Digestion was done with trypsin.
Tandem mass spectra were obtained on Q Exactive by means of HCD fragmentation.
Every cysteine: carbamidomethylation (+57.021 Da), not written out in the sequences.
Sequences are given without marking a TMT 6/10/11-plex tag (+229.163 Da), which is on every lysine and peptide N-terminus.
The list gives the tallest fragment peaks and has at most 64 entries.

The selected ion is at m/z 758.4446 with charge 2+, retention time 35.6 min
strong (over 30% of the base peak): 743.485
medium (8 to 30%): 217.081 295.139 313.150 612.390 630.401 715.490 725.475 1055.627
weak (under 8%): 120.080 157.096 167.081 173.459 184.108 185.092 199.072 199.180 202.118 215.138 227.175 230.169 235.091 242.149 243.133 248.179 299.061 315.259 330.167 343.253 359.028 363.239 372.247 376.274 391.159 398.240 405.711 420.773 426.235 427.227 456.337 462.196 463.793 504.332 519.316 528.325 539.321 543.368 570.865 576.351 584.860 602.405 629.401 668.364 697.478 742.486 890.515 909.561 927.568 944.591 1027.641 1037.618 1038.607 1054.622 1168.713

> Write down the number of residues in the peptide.
It contains 12 residues.

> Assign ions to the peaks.
157.096 = internal-PS-CO | 167.081 = internal-PS-H2O | 185.092 = internal-PS | 199.180 = internal-LL-CO | 215.138 = internal-LE-CO | 217.081 = y2-H2O | 227.175 = internal-LL | 230.169 = whole tag | 235.091 = y2 | 242.149 = internal-QL | 243.133 = internal-LE | 295.139 = internal-PSQ-H2O | 313.150 = internal-PSQ | 315.259 = a1 | 330.167 = y3-H2O | 343.253 = b1 | 426.235 = internal-LPSQ | 456.337 = b2 | 539.321 = internal-PSQLL | 543.368 = b3 | 602.405 = a4 | 612.390 = b4-H2O | 630.401 = b4 | 668.364 = internal-PSQLLE | 715.490 = a5 | 725.475 = b5-H2O | 743.485 = b5 | 909.561 = b7-H2O | 927.568 = b7 | 1037.618 = b8-H2O | 1038.607 = b8-NH3 | 1055.627 = b8 | 1168.713 = b9

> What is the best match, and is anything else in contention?
LISSLPSQLLES
Probability: 0.99

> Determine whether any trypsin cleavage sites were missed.
No site was missed.

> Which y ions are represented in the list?
y2.

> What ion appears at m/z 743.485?
Assignment for m/z 743.485: b5, i.e. the first 5 residues (LISSL), charge 1+.

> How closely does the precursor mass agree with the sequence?
The calculated m/z equals 758.4452; accordingly, the error equals -0.8 ppm.